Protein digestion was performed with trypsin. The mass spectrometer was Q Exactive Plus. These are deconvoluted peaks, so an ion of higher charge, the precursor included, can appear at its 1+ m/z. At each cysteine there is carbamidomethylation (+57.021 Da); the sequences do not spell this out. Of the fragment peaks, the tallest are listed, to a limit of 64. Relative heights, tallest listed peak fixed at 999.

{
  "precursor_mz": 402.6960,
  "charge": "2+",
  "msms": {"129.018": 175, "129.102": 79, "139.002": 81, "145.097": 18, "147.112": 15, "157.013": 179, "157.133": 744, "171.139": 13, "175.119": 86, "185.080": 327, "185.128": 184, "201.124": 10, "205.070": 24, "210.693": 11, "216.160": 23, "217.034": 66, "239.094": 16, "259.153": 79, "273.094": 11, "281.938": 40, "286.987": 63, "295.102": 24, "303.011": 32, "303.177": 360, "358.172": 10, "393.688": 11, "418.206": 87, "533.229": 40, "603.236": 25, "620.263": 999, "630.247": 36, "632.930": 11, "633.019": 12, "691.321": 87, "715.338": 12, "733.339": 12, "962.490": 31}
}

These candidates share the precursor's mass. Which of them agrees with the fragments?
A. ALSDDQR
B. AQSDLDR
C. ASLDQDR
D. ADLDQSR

It is A, ALSDDQR.

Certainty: 0.99
Matched peaks:
ion	m/z
a2+	157.133
y1+	175.119
b2+	185.128
int LS	201.124
y2+	303.177
y6-H2O++	358.172
precursor-H2O++	393.688
y3+	418.206
y4+	533.229
y5-NH3+	603.236
y5+	620.263
y6-H2O+	715.338
y6+	733.339